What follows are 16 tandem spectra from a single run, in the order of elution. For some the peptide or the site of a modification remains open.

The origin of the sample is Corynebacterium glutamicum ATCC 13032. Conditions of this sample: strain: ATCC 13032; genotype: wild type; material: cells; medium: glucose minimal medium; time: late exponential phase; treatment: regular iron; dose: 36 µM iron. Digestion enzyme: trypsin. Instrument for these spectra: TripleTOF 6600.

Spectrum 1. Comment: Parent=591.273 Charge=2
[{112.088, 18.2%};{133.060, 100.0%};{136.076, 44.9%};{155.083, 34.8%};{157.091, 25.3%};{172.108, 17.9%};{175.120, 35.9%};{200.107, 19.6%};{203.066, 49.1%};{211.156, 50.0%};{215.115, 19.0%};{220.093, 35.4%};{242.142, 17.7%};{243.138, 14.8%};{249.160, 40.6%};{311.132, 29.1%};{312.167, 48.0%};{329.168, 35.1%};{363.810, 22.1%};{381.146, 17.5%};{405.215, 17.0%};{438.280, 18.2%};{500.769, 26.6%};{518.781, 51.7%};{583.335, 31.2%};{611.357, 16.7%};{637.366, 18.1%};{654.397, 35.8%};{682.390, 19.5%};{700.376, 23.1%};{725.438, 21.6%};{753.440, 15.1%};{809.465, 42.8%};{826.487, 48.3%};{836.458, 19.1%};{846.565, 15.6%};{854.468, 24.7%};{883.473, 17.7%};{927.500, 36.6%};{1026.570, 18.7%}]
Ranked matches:
1) YLQAQEASASN - 60%
Marked peaks: y1+ +N at 133.060 | y2+ +S at 220.093 | b3+ +YLQ at 405.215 | y2-NH3+ at 203.066 | a2+ at 249.160 | imm. Y at 136.076
Probably co-isolated: RVGGIGAAATPGR/2 at m/z 591.83, with y1+ at 175.120 | y8+ at 700.376 | b9+ at 753.440 | y11+ at 927.500 | y12+ at 1026.570

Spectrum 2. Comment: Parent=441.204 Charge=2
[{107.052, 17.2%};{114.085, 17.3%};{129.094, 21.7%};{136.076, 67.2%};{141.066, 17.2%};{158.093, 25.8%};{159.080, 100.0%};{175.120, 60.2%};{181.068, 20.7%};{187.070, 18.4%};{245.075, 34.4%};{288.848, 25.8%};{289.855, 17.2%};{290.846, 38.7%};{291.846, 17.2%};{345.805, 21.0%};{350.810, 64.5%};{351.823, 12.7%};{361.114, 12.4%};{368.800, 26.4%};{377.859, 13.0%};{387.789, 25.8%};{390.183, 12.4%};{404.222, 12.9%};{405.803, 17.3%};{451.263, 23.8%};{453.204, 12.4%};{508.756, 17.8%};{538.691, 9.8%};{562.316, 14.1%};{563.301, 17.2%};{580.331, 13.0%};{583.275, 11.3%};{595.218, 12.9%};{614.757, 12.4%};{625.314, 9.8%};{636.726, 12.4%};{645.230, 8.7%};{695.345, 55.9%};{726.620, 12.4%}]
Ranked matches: unidentified

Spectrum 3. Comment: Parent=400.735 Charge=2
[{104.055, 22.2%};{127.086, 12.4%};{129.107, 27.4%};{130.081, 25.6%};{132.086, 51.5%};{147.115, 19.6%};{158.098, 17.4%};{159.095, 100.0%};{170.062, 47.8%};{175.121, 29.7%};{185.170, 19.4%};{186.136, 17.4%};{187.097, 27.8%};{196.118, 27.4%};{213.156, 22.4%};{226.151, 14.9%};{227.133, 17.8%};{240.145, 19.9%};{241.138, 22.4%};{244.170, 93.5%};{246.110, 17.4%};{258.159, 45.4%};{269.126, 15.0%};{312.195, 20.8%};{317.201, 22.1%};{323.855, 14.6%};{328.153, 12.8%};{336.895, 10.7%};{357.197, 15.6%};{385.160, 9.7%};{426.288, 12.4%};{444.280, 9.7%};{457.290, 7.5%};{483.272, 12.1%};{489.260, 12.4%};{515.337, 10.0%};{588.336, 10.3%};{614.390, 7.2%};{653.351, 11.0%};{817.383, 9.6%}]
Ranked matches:
1) WVASLPK - 85%
PTMs: none
Elemental formula: C39H61N9O9
Species: Corynebacterium glutamicum
Marked peaks: y1+ +K at 147.115 | y2+ +P at 244.170 | y4+ +SL at 444.280 | y5++ +A at 258.159 | y6+ +V at 614.390 | b3+ +WVA at 357.197 | imm. W at 159.095

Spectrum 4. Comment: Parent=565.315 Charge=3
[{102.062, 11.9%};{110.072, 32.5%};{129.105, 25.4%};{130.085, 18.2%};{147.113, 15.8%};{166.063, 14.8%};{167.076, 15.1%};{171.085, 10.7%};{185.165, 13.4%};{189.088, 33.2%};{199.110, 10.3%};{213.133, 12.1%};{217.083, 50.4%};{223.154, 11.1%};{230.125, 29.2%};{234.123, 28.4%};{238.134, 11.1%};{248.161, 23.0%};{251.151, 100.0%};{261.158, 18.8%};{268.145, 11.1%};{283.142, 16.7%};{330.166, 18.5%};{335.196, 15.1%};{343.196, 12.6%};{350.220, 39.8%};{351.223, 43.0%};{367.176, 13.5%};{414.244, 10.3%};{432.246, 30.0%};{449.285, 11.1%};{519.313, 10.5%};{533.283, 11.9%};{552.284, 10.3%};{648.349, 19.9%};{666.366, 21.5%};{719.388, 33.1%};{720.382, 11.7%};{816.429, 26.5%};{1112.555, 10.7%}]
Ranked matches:
1) LTGAIDFILDGGFARK - 45%
Marked peaks: y1+ +K at 147.113 | y8++ at 432.246 | b4+ at 343.196 | y1-NH3+ at 130.085

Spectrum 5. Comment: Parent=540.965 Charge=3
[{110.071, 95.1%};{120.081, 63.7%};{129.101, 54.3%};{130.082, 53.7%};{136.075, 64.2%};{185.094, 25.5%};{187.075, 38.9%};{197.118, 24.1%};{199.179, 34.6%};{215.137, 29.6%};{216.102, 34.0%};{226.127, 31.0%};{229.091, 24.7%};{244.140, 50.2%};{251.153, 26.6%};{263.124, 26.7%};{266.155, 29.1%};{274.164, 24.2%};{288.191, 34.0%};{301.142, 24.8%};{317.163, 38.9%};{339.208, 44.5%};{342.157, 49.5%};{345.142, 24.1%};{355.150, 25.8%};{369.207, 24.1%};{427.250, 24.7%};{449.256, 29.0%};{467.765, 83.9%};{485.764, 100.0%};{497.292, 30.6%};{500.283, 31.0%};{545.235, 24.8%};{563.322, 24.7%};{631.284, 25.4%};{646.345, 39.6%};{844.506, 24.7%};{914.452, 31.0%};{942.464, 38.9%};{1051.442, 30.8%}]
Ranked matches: unidentified

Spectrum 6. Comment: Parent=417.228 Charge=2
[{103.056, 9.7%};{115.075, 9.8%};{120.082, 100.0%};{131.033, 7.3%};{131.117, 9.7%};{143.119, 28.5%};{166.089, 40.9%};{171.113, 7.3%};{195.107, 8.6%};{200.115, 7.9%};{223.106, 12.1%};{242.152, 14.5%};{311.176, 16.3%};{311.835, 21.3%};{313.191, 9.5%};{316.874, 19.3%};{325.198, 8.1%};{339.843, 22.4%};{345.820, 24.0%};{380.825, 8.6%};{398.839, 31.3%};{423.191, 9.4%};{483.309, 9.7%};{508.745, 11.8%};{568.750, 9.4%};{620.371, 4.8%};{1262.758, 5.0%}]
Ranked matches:
1) AVLQAAGGF - 55%
Marked peaks: y1+ +F at 166.089 | y2+ +G at 223.106 | b2+ +AV at 171.113 | a2+ at 143.119 | imm. F at 120.082

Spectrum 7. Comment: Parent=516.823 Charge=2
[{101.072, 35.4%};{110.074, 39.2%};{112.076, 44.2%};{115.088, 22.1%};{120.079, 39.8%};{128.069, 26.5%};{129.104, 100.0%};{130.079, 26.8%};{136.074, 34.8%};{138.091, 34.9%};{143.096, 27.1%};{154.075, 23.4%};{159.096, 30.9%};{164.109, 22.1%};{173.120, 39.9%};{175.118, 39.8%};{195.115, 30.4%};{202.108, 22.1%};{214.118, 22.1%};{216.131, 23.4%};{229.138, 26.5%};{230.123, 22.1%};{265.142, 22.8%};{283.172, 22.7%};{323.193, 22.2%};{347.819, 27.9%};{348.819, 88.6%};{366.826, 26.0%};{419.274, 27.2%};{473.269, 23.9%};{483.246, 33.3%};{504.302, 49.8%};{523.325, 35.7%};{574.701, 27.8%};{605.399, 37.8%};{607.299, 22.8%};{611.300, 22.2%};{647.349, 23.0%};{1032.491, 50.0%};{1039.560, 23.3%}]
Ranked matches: unknown

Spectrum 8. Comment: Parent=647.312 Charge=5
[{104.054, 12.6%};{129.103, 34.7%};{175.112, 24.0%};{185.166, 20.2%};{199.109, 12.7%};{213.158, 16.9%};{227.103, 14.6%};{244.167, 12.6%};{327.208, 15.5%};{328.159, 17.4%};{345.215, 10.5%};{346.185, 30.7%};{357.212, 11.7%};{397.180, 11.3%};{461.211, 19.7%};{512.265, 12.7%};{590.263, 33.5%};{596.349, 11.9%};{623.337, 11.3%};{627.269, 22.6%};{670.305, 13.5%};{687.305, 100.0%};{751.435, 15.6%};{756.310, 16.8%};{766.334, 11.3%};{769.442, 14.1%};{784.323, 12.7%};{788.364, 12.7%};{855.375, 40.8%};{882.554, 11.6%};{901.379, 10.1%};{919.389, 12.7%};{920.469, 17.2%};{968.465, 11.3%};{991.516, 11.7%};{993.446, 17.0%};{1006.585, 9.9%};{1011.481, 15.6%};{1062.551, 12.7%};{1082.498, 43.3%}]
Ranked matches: not identified

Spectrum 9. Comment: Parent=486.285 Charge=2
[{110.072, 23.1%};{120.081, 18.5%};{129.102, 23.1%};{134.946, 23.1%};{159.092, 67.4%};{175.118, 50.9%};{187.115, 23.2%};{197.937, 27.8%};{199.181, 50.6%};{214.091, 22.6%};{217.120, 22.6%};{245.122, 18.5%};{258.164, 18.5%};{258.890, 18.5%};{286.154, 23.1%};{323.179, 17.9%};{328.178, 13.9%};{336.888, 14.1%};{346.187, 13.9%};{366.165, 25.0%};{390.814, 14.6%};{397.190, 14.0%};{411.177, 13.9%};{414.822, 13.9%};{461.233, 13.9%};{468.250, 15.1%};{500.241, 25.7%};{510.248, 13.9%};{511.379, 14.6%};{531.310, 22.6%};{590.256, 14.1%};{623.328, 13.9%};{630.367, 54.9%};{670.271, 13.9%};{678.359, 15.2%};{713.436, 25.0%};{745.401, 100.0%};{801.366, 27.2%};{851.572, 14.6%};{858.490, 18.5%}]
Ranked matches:
1) LIDVWVAR - 85%
PTMs: none
Elemental formula: C46H74N12O11
Species: Corynebacterium glutamicum
Marked peaks: y1+ +R at 175.118 | y4+ +WVA at 531.310 | y5+ +V at 630.367 | y6+ +D at 745.401 | y7+ +I at 858.490 | a2+ at 199.181 | imm. W at 159.092

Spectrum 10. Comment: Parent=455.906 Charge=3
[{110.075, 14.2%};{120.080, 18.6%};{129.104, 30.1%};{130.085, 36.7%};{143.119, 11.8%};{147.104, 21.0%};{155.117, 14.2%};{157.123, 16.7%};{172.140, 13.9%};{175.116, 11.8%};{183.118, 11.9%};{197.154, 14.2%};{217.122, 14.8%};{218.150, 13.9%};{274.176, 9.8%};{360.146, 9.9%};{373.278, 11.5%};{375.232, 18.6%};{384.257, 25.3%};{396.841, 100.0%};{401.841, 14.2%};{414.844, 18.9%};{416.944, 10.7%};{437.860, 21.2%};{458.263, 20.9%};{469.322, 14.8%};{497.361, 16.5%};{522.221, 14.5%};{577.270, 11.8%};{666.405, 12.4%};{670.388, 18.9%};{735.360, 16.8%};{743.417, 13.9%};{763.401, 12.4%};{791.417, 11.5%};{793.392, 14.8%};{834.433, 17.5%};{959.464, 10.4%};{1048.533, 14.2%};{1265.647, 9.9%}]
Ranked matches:
1) KTIDASFEGELR - 50%
Marked peaks: y1+ +R at 175.116 | b4+ at 458.263 | b7+ +ASF at 763.401 | imm. F at 120.080

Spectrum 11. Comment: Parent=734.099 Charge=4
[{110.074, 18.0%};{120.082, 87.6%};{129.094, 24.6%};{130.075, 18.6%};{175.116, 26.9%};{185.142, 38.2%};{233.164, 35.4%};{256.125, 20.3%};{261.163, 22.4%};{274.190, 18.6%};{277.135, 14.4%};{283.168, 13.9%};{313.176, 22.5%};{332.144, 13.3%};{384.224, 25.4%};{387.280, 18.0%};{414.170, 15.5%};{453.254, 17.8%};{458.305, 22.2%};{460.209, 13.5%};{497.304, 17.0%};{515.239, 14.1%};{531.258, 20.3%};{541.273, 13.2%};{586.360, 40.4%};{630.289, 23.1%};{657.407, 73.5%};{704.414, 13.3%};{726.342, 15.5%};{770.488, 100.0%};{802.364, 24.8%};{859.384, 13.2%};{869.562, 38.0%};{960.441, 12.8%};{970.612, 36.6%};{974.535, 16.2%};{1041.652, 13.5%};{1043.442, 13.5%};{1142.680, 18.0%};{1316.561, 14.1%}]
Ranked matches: none found
Several fragments fit a peptide of similar m/z: KTDDVAGDGTTTATVLAQALVR/3 at m/z 735.06, with y4+ at 458.305 | y6+ at 657.407 | y7+ at 770.488 | b9+ at 859.384 | y8+ at 869.562

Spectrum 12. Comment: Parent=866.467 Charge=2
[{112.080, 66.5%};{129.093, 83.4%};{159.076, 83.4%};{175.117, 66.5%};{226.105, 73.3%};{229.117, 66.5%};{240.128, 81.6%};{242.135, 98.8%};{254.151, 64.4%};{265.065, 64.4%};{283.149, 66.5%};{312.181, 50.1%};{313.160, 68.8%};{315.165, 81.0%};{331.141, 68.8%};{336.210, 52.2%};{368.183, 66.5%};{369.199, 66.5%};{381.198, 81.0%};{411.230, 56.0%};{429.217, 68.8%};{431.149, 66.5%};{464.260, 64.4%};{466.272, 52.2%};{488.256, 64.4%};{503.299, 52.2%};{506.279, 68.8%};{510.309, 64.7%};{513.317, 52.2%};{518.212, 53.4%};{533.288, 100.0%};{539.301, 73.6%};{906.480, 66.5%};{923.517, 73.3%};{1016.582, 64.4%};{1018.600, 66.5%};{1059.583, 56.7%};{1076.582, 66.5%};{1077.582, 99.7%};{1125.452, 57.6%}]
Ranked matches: no reliable match

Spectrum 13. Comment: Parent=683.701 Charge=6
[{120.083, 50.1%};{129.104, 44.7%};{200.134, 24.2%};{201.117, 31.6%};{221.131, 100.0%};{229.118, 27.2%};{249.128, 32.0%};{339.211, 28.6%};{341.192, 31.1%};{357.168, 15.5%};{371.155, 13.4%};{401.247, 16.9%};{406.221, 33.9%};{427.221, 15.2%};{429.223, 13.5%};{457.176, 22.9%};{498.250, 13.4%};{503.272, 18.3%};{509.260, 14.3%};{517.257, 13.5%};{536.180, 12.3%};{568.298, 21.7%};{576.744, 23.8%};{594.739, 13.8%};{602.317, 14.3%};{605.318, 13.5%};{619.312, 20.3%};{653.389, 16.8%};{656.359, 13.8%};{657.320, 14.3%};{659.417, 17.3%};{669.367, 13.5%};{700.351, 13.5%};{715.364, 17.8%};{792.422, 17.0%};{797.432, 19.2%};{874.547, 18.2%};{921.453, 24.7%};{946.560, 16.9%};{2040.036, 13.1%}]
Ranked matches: none found

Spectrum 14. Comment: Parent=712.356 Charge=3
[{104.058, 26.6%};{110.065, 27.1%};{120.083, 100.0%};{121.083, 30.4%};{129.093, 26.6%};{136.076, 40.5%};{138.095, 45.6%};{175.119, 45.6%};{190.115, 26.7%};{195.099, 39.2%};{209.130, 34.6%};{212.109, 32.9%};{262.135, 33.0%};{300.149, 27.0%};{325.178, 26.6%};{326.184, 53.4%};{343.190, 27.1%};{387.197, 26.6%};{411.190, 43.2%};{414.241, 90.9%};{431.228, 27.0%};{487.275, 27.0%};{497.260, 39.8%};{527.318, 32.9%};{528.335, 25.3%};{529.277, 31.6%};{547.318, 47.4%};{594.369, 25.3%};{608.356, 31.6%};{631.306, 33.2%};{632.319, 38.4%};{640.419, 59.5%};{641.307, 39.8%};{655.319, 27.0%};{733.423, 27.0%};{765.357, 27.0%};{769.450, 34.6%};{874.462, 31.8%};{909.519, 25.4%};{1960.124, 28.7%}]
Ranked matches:
1) FEVGFMDTDPNLEIIAPAR - 90%
PTMs: none
Elemental formula: C96H147N23O30S
Species: Corynebacterium glutamicum
Marked peaks: y1+ +R at 175.119 | y4+ +APA at 414.241 | y5+ +I at 527.318 | y6+ +I at 640.419 | y7+ +E at 769.450 | y10++ +PNL at 547.318 | y3-NH3+ at 326.184 | imm. F at 120.083

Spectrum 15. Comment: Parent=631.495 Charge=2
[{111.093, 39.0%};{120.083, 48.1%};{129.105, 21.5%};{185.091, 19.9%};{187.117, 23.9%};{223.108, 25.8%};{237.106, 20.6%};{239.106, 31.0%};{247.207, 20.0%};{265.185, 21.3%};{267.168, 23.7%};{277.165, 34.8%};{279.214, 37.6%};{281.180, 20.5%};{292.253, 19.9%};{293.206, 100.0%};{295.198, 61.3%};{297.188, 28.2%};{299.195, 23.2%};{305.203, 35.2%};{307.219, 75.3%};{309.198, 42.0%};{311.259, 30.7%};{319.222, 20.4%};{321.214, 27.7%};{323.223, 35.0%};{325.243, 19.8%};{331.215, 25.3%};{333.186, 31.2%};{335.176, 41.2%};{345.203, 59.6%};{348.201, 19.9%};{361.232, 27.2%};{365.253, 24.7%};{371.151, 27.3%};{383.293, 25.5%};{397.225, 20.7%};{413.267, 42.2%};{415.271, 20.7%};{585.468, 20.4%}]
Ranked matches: no reliable match

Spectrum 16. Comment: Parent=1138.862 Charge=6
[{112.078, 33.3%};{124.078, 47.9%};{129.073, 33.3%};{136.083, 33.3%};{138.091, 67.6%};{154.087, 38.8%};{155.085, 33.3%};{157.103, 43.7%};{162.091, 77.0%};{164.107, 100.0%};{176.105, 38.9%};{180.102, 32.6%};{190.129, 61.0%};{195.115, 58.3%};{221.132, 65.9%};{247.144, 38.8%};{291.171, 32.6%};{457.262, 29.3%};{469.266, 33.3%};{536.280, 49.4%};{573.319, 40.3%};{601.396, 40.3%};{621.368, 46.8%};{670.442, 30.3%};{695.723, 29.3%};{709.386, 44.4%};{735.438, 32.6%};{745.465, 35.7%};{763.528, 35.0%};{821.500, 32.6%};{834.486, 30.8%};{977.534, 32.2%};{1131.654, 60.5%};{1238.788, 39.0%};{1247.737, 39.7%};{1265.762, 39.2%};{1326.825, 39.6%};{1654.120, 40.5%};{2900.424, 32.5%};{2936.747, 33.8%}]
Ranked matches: none found